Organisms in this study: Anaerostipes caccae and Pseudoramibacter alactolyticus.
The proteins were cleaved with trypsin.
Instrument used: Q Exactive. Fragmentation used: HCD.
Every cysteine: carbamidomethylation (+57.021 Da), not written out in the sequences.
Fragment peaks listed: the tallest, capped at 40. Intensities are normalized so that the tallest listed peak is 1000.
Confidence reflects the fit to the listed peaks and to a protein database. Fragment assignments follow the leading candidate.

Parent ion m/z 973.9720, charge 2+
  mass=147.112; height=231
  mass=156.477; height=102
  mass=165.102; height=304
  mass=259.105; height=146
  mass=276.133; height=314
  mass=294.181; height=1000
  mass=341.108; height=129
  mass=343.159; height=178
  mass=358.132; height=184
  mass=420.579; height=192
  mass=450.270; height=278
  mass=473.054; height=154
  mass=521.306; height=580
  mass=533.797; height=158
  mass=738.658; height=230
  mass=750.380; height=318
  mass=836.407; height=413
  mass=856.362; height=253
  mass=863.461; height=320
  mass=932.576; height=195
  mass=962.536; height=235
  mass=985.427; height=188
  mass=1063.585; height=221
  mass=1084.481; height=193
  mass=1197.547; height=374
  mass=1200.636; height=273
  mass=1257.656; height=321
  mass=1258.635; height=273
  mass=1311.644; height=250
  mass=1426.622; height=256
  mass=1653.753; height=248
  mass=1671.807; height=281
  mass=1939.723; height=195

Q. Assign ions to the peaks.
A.
m/z 147.112: y1+
m/z 259.105: b2-NH3+
m/z 276.133: b2+
m/z 294.181: y2+
m/z 343.159: int(IND)
m/z 358.132: int(QGGD)
m/z 450.270: y4+
m/z 521.306: y5+
m/z 750.380: y7+
m/z 836.407: y17++
m/z 863.461: y8+
m/z 962.536: y9+
m/z 1063.585: y10+
m/z 1084.481: b11+
m/z 1197.547: b12+
m/z 1200.636: y11+
m/z 1257.656: y12+
m/z 1426.622: b14+
m/z 1653.753: b17+
m/z 1671.807: y17+

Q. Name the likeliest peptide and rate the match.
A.
* FQGGDNAGHTVINDAGVFK [99%]

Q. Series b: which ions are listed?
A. b2, b11, b12, b14 and b17.

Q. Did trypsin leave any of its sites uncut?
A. None present.